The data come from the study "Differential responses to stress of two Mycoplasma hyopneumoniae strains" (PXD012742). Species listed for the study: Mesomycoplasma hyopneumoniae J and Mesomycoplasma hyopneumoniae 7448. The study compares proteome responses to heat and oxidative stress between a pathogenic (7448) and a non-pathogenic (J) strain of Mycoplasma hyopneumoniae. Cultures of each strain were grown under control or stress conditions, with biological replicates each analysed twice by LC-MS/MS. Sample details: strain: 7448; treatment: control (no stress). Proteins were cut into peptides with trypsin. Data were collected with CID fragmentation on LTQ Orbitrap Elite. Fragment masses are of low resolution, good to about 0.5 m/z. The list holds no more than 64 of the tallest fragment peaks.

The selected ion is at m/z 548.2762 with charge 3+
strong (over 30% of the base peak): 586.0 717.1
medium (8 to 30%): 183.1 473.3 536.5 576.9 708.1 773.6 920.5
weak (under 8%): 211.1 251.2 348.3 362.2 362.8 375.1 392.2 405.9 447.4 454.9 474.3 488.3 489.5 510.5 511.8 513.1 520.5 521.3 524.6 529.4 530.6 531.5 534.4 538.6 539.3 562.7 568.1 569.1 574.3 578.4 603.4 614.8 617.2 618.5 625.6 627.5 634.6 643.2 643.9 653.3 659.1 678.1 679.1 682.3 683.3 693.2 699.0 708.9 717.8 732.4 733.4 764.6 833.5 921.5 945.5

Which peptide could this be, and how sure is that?
PIFDIHSTEDINNK - 99%

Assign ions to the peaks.
y3 (375.1), y4 (488.3), y5 (603.4), y6 (732.4), y7 (833.5), y8 (920.5), y9(2+) (529.4), y10(2+) (586.0), y12(2+) (717.1), y13(2+) (773.6), b2 (211.1), b4 (473.3), b7(2+) (405.9), b10(2+) (578.4), y10-H2O(2+) (576.9), y12-H2O(2+) (708.1), a2 (183.1), b4 iso1 (474.3), y4 iso1 (489.5), y6 iso1 (733.4), y8 iso1 (921.5)